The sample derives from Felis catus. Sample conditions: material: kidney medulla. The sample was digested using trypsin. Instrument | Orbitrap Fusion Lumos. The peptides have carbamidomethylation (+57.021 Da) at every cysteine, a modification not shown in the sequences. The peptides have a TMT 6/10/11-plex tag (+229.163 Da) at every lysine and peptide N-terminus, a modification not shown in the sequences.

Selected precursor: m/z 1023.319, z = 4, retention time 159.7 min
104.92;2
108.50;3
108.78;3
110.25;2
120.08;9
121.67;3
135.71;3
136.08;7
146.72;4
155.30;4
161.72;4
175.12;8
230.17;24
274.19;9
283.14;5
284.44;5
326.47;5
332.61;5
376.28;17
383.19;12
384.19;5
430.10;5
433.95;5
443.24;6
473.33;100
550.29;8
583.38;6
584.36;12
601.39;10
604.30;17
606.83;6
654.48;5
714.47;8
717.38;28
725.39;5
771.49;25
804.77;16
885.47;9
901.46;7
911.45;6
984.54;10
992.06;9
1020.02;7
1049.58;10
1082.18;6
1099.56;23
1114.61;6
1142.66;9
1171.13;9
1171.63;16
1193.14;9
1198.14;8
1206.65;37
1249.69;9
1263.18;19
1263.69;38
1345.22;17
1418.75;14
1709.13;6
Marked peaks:
* 376.28 = y1 +K
* 473.33 = y2 +P
* 601.39 = y3 +Q
* 714.47 = y4 +L
* 771.49 = y5 +G
* 1142.66 = y9
* 604.30 = b3 +MQD
* 717.38 = b4 +L
* 885.47 = b6 +PA
* 984.54 = b7 +V
* 1099.56 = b8 +D
* 992.06 = b14 2+
* 1049.58 = b15 2+ +D
* 1171.13 = b17 2+ +EN
* 1206.65 = b18 2+ +A
* 1263.18 = b19 2+ +I
* 583.38 = y3-H2O
* 584.36 = y3-NH3
* 1198.14 = b18-NH3 2+
* 383.19 = int PAVD
* 120.08 = immonium F
* 136.08 = immonium Y
* 230.17 = intact tag
* 1171.63 = b17 2+ isotope
* 1263.69 = b19 2+ isotope
Suggested sequence: MQDLPAVDLSLVNKDENAIYFLGNSLGLQPK
Confidence: 0.99
Competing matches: none
Modified residues: only the fixed ones
Share of listed intensity explained: 69%
Bonds covered: 16 of 30
Organism: Felis catus
Neutral mass: 4089.247 Da